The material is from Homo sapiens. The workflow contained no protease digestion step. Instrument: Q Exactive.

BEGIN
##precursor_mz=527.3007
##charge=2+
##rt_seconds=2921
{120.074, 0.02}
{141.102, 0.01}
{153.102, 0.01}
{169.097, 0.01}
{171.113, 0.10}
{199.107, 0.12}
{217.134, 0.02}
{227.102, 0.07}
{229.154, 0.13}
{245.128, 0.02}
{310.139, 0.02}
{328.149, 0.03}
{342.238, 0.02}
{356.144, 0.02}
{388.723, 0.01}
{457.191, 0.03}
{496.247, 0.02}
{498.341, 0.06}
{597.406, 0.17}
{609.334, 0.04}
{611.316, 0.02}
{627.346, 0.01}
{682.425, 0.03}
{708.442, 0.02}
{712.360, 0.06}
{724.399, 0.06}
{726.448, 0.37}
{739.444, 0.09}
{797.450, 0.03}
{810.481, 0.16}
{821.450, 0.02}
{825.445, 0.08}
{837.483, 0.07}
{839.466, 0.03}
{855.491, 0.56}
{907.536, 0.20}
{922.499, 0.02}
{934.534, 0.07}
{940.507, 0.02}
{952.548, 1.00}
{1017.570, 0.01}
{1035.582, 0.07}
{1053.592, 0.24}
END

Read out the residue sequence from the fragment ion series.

With a charge of 2+, the precursor at m/z 527.3007 amounts to 1052.587 Da as a neutral molecule.

Series: y; read from: C-terminus; start: water plus a proton (19.018):
y2 229.154: +210.136 = perhaps L/I + P (order unknown)
y3 342.238: +113.084 = L/I
y4 498.341: +156.103 = R
y5 597.406: +99.065 = V
y6 726.448: +129.042 = E
y7 855.491: +129.043 = E
y8 952.548: +97.057 = P
Step from the final y ion to the whole peptide (MH+): 101.05 = T

From a start of one proton (1.007), the b ions read from the N-terminal end:
b2 199.107: +198.100 = perhaps P + T (order unknown)
b3 328.149: +129.042 = E
b4 457.191: +129.042 = E
b6 712.360: +255.169 = perhaps R + V (order unknown)
b7 825.445: +113.085 = L/I
b8 922.499: +97.054 = P
Gap from the last b ion to MH+ - H2O: 113.08 = L/I

The peptide TPEEVRLPL is the match, with a theoretical mass of 1052.587 Da. Note that the steps do not separate L from I.

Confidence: 99%
Assignments:
* 952.55 = y8
* 855.49 = y7
* 726.45 = y6
* 1053.59 = precursor
* 597.41 = y5
* 229.15 = y2
* 199.11 = b2
* 171.11 = a2
* 825.45 = b7
* 934.53 = y8-H2O
* 837.48 = y7-H2O
* 227.10 = internal PE
* 498.34 = y4
* 724.40 = internal PEEVRL
* 712.36 = b6
* 797.45 = a7
* 328.15 = b3
* 457.19 = b4
* 356.14 = internal PEE
* 611.32 = internal PEEVR
* 310.14 = b3-H2O
* 922.50 = b8
* 708.44 = y6-H2O
* 342.24 = y3